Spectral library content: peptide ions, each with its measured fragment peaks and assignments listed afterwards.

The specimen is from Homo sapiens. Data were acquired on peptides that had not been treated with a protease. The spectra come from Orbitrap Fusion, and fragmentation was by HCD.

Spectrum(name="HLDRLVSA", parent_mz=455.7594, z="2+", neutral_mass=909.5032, ms2=[(83.060, 0.05), (84.044, 0.02), (84.080, 0.05), (86.096, 0.15, "immonium L/I"), (90.055, 0.02, "y_1"), (93.044, 0.03), (110.071, 1.00, "immonium H"), (110.077, 0.02), (112.087, 0.02, "immonium R-NH3"), (115.086, 0.02), (118.086, 0.01), (120.080, 0.03), (129.102, 0.06), (138.066, 0.03), (159.076, 0.01, "y_2-H2O"), (159.112, 0.01, "int. VS-CO"), (173.128, 0.03), (173.478, 0.02), (173.487, 0.01), (177.087, 0.08, "y_2"), (178.133, 0.06), (185.165, 0.02), (187.108, 0.02, "int. VS"), (201.123, 0.01, "int. LD-CO"), (206.129, 0.01), (223.155, 0.18, "a_2"), (225.171, 0.02), (229.118, 0.03, "int. LD"), (239.089, 0.15), (247.646, 0.01), (251.150, 0.14, "b_2"), (253.166, 0.02), (255.108, 0.08), (261.642, 0.11, "b_4²⁺"), (272.135, 0.03, "int. DR"), (304.187, 0.04), (317.692, 0.01), (318.185, 0.03, "b_5²⁺"), (340.198, 0.02), (341.266, 0.01), (348.167, 0.02, "b_3-H2O"), (351.167, 0.02), (353.721, 0.07), (366.177, 0.02, "b_3"), (367.719, 0.07, "b_6²⁺"), (368.192, 0.10), (368.522, 0.01), (385.219, 0.05, "int. LDR"), (397.238, 0.01), (402.230, 0.02, "b_7-H2O²⁺"), (411.235, 0.04, "b_7²⁺"), (420.240, 0.06), (424.211, 0.01), (446.753, 0.02, "prec-H2O²⁺"), (453.280, 0.02), (481.276, 0.02), (484.159, 0.01), (505.251, 0.03, "b_4-NH3"), (514.770, 0.01), (519.025, 0.01), (522.278, 0.03, "b_4"), (528.315, 0.01, "y_5-NH3"), (545.341, 0.07, "y_5"), (552.278, 0.01), (569.378, 0.02), (580.349, 0.01), (589.330, 0.03), (597.375, 0.02), (607.366, 0.02, "a_5"), (618.336, 0.04, "b_5-NH3"), (635.360, 0.03, "b_5"), (643.344, 0.01, "y_6-NH3"), (656.413, 0.01), (660.367, 0.27, "y_6"), (702.414, 0.05), (706.436, 0.02, "a_6"), (724.317, 0.01), (734.430, 0.04, "b_6"), (755.440, 0.01, "y_7-H2O"), (773.451, 0.36, "y_7"), (783.437, 0.01)])
ID confidence: almost certain

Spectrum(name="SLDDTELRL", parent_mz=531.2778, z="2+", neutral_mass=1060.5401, ms2=[(84.044, 0.05, "immonium E-H2O"), (84.081, 0.07), (86.096, 0.60, "immonium L/I"), (87.055, 0.09), (95.714, 0.03), (101.071, 0.03), (102.055, 0.02, "immonium E"), (104.053, 0.19), (112.087, 0.02, "immonium R-NH3"), (118.086, 0.03), (120.081, 0.04), (128.107, 0.04), (129.102, 0.13), (132.102, 0.08, "y_1"), (136.076, 0.05), (143.118, 0.02), (150.058, 0.02), (157.134, 0.07), (169.134, 0.17), (173.129, 0.92, "a_2"), (173.482, 0.03), (175.119, 0.02), (183.113, 0.02, "b_2-H2O"), (185.129, 0.04), (185.165, 0.02), (187.144, 0.04), (196.145, 0.01), (197.129, 0.05), (201.124, 0.33, "b_2"), (214.155, 0.02), (215.139, 0.03, "int. EL-CO"), (217.137, 0.10), (219.133, 0.03), (225.124, 0.02, "int. EL-H2O"), (225.172, 0.02), (229.119, 0.03, "int. LD"), (230.150, 0.02), (231.061, 0.02, "int. DD"), (231.098, 0.03, "int. TE"), (243.134, 0.02, "int. EL"), (245.132, 0.05), (247.128, 0.02), (249.127, 0.05), (253.166, 0.03), (260.197, 0.02), (265.043, 0.03), (270.193, 0.02, "y_2-H2O"), (271.177, 0.04, "y_2-NH3"), (288.203, 0.09, "y_2"), (314.098, 0.04, "int. DDT-H2O"), (316.151, 0.06, "b_3"), (328.114, 0.02), (332.109, 0.02, "int. DDT"), (361.244, 0.01), (368.230, 0.03), (385.256, 0.04), (401.288, 0.11, "y_3"), (407.224, 0.06), (431.178, 0.03, "b_4"), (442.175, 0.02), (443.142, 0.03), (461.153, 0.02, "int. DDTE"), (465.731, 0.08, "b_8²⁺"), (472.744, 0.05), (482.267, 0.02), (497.321, 0.02), (518.294, 0.05), (521.763, 0.05), (522.274, 0.11, "prec-H2O²⁺"), (522.775, 0.19), (540.364, 0.02), (568.357, 0.03), (631.378, 0.19, "y_5"), (633.320, 0.04), (654.403, 0.03), (661.268, 0.02, "b_6"), (665.374, 0.02), (682.399, 0.16), (699.414, 0.03), (700.413, 0.03), (728.393, 0.02, "y_6-H2O"), (730.337, 0.03), (746.404, 0.22, "y_6"), (748.346, 0.08), (768.422, 0.02), (769.492, 0.02), (785.445, 0.09), (813.439, 0.20), (816.446, 0.16), (817.437, 0.09), (821.407, 0.03), (843.420, 0.06, "y_7-H2O"), (846.438, 0.03), (861.431, 1.00, "y_7"), (876.465, 0.02), (916.486, 0.02), (930.452, 0.03, "b_8"), (931.477, 0.03), (944.479, 0.05), (947.486, 0.05)])
ID confidence: almost certain

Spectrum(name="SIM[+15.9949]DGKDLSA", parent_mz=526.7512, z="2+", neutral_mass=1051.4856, ms2=[(83.060, 0.02), (84.044, 0.10), (84.081, 0.34, "immonium K-NH3"), (86.096, 0.25, "immonium L/I"), (87.055, 0.02), (90.055, 0.03, "y_1"), (101.071, 0.07), (102.055, 0.06), (110.071, 0.03), (118.086, 0.07), (129.102, 1.00), (139.087, 0.03), (147.113, 0.03), (166.098, 0.04), (167.082, 0.18), (171.077, 0.02), (173.129, 0.38, "a_2"), (173.480, 0.02), (177.087, 0.10, "y_2"), (178.050, 0.05), (184.108, 0.03), (186.124, 0.02), (189.087, 0.03), (194.093, 0.03), (195.077, 0.22), (199.072, 0.07), (200.140, 0.17), (201.124, 0.12, "b_2"), (215.139, 0.03), (217.082, 0.13), (218.150, 0.03), (225.124, 0.02), (229.155, 0.03), (243.134, 0.05), (246.182, 0.16), (254.114, 0.02), (258.091, 0.02), (259.075, 0.15), (261.071, 0.02), (263.070, 0.04), (264.098, 0.03), (276.102, 0.04), (282.109, 0.03), (283.141, 0.02), (314.171, 0.03), (317.219, 0.14), (328.097, 0.04), (329.182, 0.03), (330.167, 0.02), (346.107, 0.08), (348.159, 0.02, "b_3"), (393.141, 0.03), (394.693, 0.02, "y_8-CH4SO²⁺"), (410.168, 0.03), (416.178, 0.02), (426.693, 0.10, "y_8²⁺"), (428.251, 0.05), (446.261, 0.12), (457.139, 0.06), (459.140, 0.02), (459.210, 0.04), (467.724, 0.05), (474.166, 0.05), (475.150, 0.06), (477.149, 0.02), (482.227, 0.07, "b_9²⁺"), (485.258, 0.05), (494.752, 0.03, "prec-CH4SO²⁺"), (499.216, 0.02), (508.252, 0.02), (508.745, 0.03), (517.257, 0.60), (523.251, 0.02), (559.346, 0.07), (563.213, 0.03), (587.251, 0.02), (588.244, 0.04), (589.239, 0.05), (590.315, 0.03, "y_6"), (652.295, 0.04), (653.296, 0.05), (676.297, 0.03), (689.390, 0.03), (705.342, 0.06, "y_7"), (716.293, 0.05), (717.294, 0.10), (718.287, 0.07), (723.330, 0.02), (724.333, 0.04), (735.306, 0.03), (758.409, 0.02), (763.329, 0.05, "b_7"), (775.420, 0.07), (776.422, 0.16), (787.330, 0.03), (788.331, 0.09), (806.343, 0.03), (852.376, 0.19, "y_8"), (876.413, 0.07, "b_8"), (917.415, 0.02)])
ID confidence: almost certain

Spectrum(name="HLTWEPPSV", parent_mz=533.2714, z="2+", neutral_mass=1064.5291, ms2=[(84.044, 0.06, "immonium E-H2O"), (84.081, 0.05), (86.096, 1.00, "immonium L/I"), (87.055, 0.18), (102.055, 0.05, "immonium E"), (104.053, 0.28), (110.071, 0.46, "immonium H"), (116.070, 0.09), (118.086, 0.22, "y_1"), (120.081, 0.17), (129.102, 0.07), (132.102, 0.13), (136.076, 0.14), (152.070, 0.08), (157.133, 0.06), (159.113, 0.05), (173.092, 0.07), (173.128, 0.09), (178.134, 0.07), (185.092, 0.07), (186.087, 0.15), (186.124, 0.06), (187.108, 0.07, "y_2-H2O"), (189.087, 0.06), (198.076, 0.14), (199.181, 0.06), (201.123, 0.06), (205.118, 0.08, "y_2"), (215.103, 0.20), (219.134, 0.12), (223.155, 0.36, "a_2"), (232.129, 0.47), (233.165, 0.06), (240.134, 0.10), (249.091, 0.07), (251.150, 0.54, "b_2"), (267.101, 0.09), (270.145, 0.07), (282.145, 0.05, "int. PPS"), (286.140, 0.06), (290.161, 0.05), (302.171, 0.16, "y_3"), (303.168, 0.09), (306.166, 0.06), (317.172, 0.15), (346.224, 0.12), (352.198, 0.05, "b_3"), (357.213, 0.05), (364.235, 0.07), (381.213, 0.07, "y_4-H2O"), (382.692, 0.15, "b_6²⁺"), (399.224, 0.52, "y_4"), (404.222, 0.07), (409.197, 0.05), (418.211, 0.27), (434.178, 0.08), (456.779, 0.08), (458.731, 0.06), (459.231, 0.07), (465.766, 0.11), (475.232, 0.22), (475.726, 0.16), (486.231, 0.11), (490.278, 0.08), (515.300, 0.18), (518.273, 0.17), (524.271, 0.13, "prec-H2O²⁺"), (524.769, 0.26), (525.262, 0.24), (525.322, 0.08), (531.261, 0.06), (536.283, 0.69), (547.300, 0.07), (548.302, 0.08), (585.300, 0.06), (632.388, 0.06), (633.335, 0.33), (633.392, 0.10), (649.309, 0.06, "b_5-H2O"), (658.389, 0.10), (660.385, 0.13), (661.386, 0.18), (667.320, 0.58, "b_5"), (686.383, 0.38), (732.459, 0.11), (759.450, 0.07), (760.454, 0.24), (764.375, 0.67, "b_6"), (771.473, 0.06), (799.467, 0.33), (806.374, 0.05), (807.420, 0.09), (817.385, 0.13), (829.474, 0.08), (835.411, 0.82), (847.487, 0.09), (934.461, 0.05), (949.456, 0.22), (950.443, 0.44), (950.573, 0.06)])
ID confidence: almost certain

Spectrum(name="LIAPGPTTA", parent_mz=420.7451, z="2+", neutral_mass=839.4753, ms2=[(74.058, 0.02), (74.060, 0.43, "immonium T"), (84.044, 0.05), (84.081, 0.03), (85.101, 0.02), (86.096, 1.00, "immonium L/I"), (90.055, 0.20, "y_1"), (98.060, 0.01), (115.087, 0.02), (116.071, 0.02), (118.086, 0.03), (120.081, 0.02), (127.086, 0.09, "int. PG-CO"), (129.102, 0.03), (141.102, 0.05, "int. AP-CO"), (143.118, 0.03), (155.081, 0.21, "int. PG"), (155.118, 0.02), (157.133, 0.02, "int. IA-CO"), (165.065, 0.02), (169.097, 0.05, "int. AP"), (171.113, 0.06, "int. PT-CO"), (173.092, 0.12, "y_2-H2O"), (173.477, 0.02), (173.486, 0.06), (181.097, 0.09, "int. PT-H2O"), (185.092, 0.03, "int. TT-H2O"), (185.128, 0.02, "int. IA"), (191.103, 0.43, "y_2"), (195.112, 0.02), (199.108, 0.05, "int. PT"), (199.170, 0.02), (199.181, 0.78, "a_2"), (199.191, 0.02), (203.102, 0.02, "int. TT"), (208.108, 0.01), (221.092, 0.04), (226.119, 0.07, "int. APG"), (227.162, 0.02), (227.175, 0.57, "b_2"), (228.134, 0.03), (230.114, 0.03), (238.119, 0.11, "int. GPT-H2O"), (252.134, 0.04, "int. PGP"), (256.129, 0.08, "int. GPT"), (264.134, 0.03), (269.161, 0.02), (274.140, 0.02, "y_3-H2O"), (282.145, 0.03), (289.651, 0.03), (298.213, 0.25, "b_3"), (307.176, 0.02), (309.156, 0.05), (310.176, 0.02), (316.692, 0.03), (321.155, 0.02), (325.186, 0.02), (327.167, 0.02), (335.171, 0.31), (344.212, 0.02), (353.182, 0.13, "int. PGPT"), (358.211, 0.08), (367.216, 0.17), (367.240, 0.02), (371.193, 0.03, "y_4-H2O"), (376.260, 0.43), (389.204, 0.05, "y_4"), (392.192, 0.04), (402.735, 0.10), (406.209, 0.04), (410.204, 0.04), (411.740, 0.07, "prec-H2O²⁺"), (418.209, 0.06), (424.218, 0.02), (424.292, 0.02, "a_5"), (428.214, 0.02, "y_5-H2O"), (436.220, 0.04), (446.226, 0.04, "y_5"), (452.287, 0.06, "b_5"), (454.229, 0.02, "int. PGPTT"), (463.230, 0.02), (481.242, 0.05), (489.247, 0.03), (507.256, 0.17), (515.296, 0.02), (525.268, 0.07, "y_6-H2O"), (543.278, 0.37, "y_6"), (552.278, 0.03), (560.285, 0.02), (578.294, 0.17), (596.304, 0.13, "y_7-H2O"), (614.314, 0.17, "y_7"), (621.340, 0.02), (622.396, 0.02, "a_7"), (632.377, 0.06, "b_7-H2O"), (650.387, 0.13, "b_7"), (669.362, 0.03), (697.394, 0.02), (733.424, 0.04, "b_8-H2O"), (751.434, 0.13, "b_8")])
ID confidence: almost certain